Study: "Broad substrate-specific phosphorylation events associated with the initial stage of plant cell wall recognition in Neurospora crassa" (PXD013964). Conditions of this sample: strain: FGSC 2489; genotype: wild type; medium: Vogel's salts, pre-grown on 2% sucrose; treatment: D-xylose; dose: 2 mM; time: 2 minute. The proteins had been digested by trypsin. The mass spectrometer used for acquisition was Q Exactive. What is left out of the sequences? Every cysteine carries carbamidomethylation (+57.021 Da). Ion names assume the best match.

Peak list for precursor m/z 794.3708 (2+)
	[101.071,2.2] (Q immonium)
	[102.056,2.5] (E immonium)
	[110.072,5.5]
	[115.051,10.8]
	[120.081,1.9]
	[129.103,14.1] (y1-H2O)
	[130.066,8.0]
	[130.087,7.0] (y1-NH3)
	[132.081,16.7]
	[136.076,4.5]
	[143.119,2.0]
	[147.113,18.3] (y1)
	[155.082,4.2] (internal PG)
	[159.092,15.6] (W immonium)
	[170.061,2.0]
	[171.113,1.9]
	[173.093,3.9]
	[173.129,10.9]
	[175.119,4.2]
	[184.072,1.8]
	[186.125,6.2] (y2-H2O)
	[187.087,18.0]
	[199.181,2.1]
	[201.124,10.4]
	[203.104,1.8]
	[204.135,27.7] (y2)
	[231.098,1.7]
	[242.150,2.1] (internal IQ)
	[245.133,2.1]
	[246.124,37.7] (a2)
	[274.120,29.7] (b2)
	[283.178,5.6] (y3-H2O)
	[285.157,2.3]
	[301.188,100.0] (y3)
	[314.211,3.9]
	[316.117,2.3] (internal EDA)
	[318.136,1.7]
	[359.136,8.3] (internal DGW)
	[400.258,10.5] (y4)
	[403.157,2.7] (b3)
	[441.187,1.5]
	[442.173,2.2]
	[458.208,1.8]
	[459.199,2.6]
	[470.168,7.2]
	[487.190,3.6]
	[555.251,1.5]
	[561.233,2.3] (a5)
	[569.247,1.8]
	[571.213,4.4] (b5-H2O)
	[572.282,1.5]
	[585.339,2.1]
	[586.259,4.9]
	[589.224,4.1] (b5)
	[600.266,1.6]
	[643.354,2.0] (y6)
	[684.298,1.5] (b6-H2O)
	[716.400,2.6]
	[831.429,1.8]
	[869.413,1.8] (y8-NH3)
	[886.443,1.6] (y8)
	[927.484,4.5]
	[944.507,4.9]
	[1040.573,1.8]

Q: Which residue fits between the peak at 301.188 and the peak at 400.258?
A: The spacing of 99.070 matches valine (V), whose residue mass is 99.068.

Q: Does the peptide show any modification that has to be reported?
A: No modifications to list.

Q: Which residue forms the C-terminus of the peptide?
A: Lysine, K.

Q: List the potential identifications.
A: SWEDAIQDGWVPGK (very high, 99%)

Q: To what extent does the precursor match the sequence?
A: The mass error is -6.0 ppm, as the calculated m/z is 794.3755.

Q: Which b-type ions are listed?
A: b2, b3 and b5.

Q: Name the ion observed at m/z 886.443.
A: The ion y8 accounts for m/z 886.443: the last 8 residues (QDGWVPGK), charge 1+.

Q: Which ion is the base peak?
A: The ion y3 accounts for m/z 301.188: the last 3 residues (PGK), charge 1+.